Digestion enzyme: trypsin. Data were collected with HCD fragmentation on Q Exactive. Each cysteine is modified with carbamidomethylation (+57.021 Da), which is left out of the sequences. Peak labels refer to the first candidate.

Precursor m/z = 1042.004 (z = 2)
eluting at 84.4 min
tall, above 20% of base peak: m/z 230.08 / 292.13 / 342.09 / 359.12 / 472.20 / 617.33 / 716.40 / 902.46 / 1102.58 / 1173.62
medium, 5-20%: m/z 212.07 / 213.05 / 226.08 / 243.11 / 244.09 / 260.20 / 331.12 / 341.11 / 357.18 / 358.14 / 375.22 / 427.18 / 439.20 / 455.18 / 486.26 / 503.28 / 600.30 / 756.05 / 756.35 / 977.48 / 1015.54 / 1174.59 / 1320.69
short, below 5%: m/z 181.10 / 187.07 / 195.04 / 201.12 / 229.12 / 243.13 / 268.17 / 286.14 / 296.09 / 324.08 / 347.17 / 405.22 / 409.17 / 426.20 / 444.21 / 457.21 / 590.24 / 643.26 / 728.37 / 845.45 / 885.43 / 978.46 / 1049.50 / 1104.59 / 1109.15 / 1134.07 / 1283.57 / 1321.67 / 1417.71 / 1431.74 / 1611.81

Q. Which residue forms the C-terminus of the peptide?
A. Lysine (K).

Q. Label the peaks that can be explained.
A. 260.20: y2 +LK; 375.22: y3 +D; 503.28: y4 +Q; 617.33: y5 +N; 716.40: y6 +V; 902.46: y8 +GE; 1015.54: y9 +I; 1102.58: y10 +S; 1173.62: y11 +A; 1320.69: y12 +F; 1611.81: y14 +YQ; 230.08: b2 +DN; 359.12: b3 +E; 472.20: b4 +I; 600.30: y5-NH3; 885.43: y8-NH3; 212.07: b2-H2O; 213.05: b2-NH3; 341.11: b3-H2O; 342.09: b3-NH3; 455.18: b4-NH3; 331.12: a3; 444.21: a4; 187.07: int GE; 201.12: int SI; 226.08: int NE-H2O; 229.12: int EV; 243.11: int NQ; 243.13: int EI; 244.09: int NE; 286.14: int GEV; 292.13: int YQ; 347.17: int QFA; 357.18: int NEI; 358.14: int NQD; 405.22: int IYQ; 439.20: int YQF; 457.21: int VNQD

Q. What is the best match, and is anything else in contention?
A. DNEIYQFASIGEVNQDLK
Match confidence: 0.99

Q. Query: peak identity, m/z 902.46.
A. m/z 902.46, ion y8, the last 8 residues (GEVNQDLK), charge 1+.

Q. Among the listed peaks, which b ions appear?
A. b2, b3 and b4.

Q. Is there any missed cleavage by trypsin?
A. There are none.

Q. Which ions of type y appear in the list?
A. y2, y3, y4, y5, y6, y8, y9, y10, y11, y12 and y14.